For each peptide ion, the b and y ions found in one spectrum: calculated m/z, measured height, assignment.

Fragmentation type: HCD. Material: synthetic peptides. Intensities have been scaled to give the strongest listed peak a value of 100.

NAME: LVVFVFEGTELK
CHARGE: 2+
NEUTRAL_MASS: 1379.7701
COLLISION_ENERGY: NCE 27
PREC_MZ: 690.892
ProductMz,Int.,Annotation
147.113,3,y1
213.160,100,b2
260.197,5,y2
312.228,36,b3
389.239,3,y3
459.297,22,b4
461.748,3,y8^2
490.287,4,y4
535.282,3,y9^2
547.309,19,y5
558.365,7,b5
584.816,4,y10^2
676.351,18,y6
705.433,1,b6
823.420,78,y7
922.488,65,y8
1069.556,79,y9
1168.625,74,y10
1267.693,4,y11
$$$$

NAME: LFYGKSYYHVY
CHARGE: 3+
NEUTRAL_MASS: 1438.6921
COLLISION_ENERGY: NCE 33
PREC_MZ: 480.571
ProductMz,Int.,Annotation
182.081,60,y1
261.160,43,b2
281.150,65,y2
418.208,100,y3
480.235,29,y7^2
508.745,69,y8^2
581.272,54,y4
590.277,94,y9^2
663.811,37,y10^2
744.335,37,y5
831.367,92,y6
959.462,18,y7
1016.484,77,y8
1022.498,6,b8
1179.547,6,y9
$$$$

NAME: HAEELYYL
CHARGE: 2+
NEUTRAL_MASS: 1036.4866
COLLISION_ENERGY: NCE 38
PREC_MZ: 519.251
ProductMz,Int.,Annotation
132.102,79,y1
209.103,83,b2
295.165,40,y2
338.146,28,b3
372.172,14,b6^2
467.188,100,b4
580.273,88,b5
743.336,28,b6
$$$$

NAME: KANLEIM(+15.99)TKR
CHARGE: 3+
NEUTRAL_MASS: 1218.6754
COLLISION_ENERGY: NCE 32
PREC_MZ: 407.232
ProductMz,Int.,Annotation
175.119,100,y1
200.139,28,b2
202.634,4,y3^2
276.152,11,y4^2
303.214,13,y2
314.182,9,b3
332.694,24,y5^2
404.262,59,y3
427.266,24,b4
453.758,17,y7^2
510.779,17,y8^2
523.289,11,b9^2
546.298,28,y9^2
551.297,46,y4
556.309,35,b5
664.381,26,y5
669.393,11,b6
793.424,22,y6
906.508,7,y7
$$$$

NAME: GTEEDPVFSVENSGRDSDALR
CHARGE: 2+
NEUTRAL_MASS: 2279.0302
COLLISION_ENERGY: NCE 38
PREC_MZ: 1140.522
ProductMz,Int.,Annotation
175.119,20,y1
288.203,2,y2
359.240,35,y3
474.267,2,y4
532.189,2,b5
545.765,4,y10^2
561.299,17,y5
659.821,2,y12^2
676.326,3,y6
703.337,2,y13^2
728.310,2,b7
776.871,3,y14^2
874.932,100,y16^2
932.445,2,y17^2
996.966,2,y18^2
1391.596,3,b13
$$$$

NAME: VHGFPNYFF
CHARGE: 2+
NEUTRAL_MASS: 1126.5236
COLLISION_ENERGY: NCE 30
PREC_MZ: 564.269
ProductMz,Int.,Annotation
166.086,45,y1
237.135,10,b2
269.642,2,b5^2
294.156,8,b3
313.155,42,y2
326.664,8,b6^2
408.195,11,b7^2
441.224,31,b4
538.277,3,b5
652.320,76,b6
687.314,2,y5
815.383,100,b7
962.452,15,b8
$$$$

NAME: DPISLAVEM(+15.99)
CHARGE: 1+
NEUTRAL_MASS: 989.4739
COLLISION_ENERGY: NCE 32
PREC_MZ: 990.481
ProductMz,Int.,Annotation
166.053,20,y1
213.087,26,b2
295.096,27,y2
326.171,32,b3
394.164,13,y3
413.203,48,b4
465.201,9,y4
526.287,27,b5
578.285,4,y5
597.324,100,b6
665.317,1,y6
696.393,14,b7
825.435,2,b8
$$$$

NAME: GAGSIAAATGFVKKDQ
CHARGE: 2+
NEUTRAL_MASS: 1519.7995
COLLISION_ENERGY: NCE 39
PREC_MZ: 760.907
ProductMz,Int.,Annotation
129.066,58,b2
147.076,27,y1
186.087,33,b3
262.103,6,y2
273.119,81,b4
386.203,7,b5
390.198,64,y3
457.241,7,b6
461.753,7,y8^2
497.272,6,y9^2
518.293,100,y4
528.278,8,b7
532.790,3,y10^2
568.309,6,y11^2
617.362,26,y5
764.430,8,y6
821.452,18,y7
922.499,25,y8
993.536,28,y9
1064.573,28,y10
1135.611,35,y11
1248.695,4,y12
$$$$

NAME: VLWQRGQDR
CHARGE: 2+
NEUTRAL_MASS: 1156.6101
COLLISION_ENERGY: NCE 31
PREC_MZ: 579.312
ProductMz,Int.,Annotation
175.119,100,y1
213.160,20,b2
290.146,2,y2
380.196,3,y6^2
399.239,3,b3
418.204,2,y3
473.236,13,y7^2
475.226,22,y4
529.778,9,y8^2
683.399,8,b5
740.420,3,b6
868.479,3,b7
945.465,6,y7
983.506,98,b8
$$$$